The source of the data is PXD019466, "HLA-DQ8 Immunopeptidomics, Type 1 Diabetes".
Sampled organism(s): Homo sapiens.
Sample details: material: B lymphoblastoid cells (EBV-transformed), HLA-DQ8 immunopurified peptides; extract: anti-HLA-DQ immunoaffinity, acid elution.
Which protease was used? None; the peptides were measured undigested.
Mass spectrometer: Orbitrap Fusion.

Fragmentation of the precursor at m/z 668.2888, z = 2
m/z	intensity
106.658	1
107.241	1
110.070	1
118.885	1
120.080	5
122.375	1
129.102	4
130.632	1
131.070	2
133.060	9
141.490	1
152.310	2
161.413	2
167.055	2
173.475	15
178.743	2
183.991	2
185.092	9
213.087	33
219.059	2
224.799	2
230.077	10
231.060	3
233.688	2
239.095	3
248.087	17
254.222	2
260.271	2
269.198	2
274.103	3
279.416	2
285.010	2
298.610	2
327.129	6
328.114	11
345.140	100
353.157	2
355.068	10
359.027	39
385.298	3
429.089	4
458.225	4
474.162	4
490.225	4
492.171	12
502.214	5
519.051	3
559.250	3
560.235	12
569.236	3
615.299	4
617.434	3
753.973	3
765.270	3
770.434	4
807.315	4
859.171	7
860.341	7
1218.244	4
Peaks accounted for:
133.060  y1
248.087  y2
345.140  y3
458.225  y4
230.077  b3
492.171  b5
807.315  b8
231.060  y2-NH3
327.129  y3-H2O
328.114  y3-NH3
474.162  b5-H2O
860.341  b9-H2O
185.092  int(PD-CO)
213.087  int(PD)
274.103  int(SDA)
120.080  F immonium
Suggested sequence: DGGFDLSDALPDN, very high, 99%
Precursor mass error: +0.3 ppm
Explained intensity: 57%
Bonds covered: 7 of 12
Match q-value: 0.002
Observed mass: 1334.563 Da
Order not shown by the fragments: D1-G3, F4-D5, L6-D8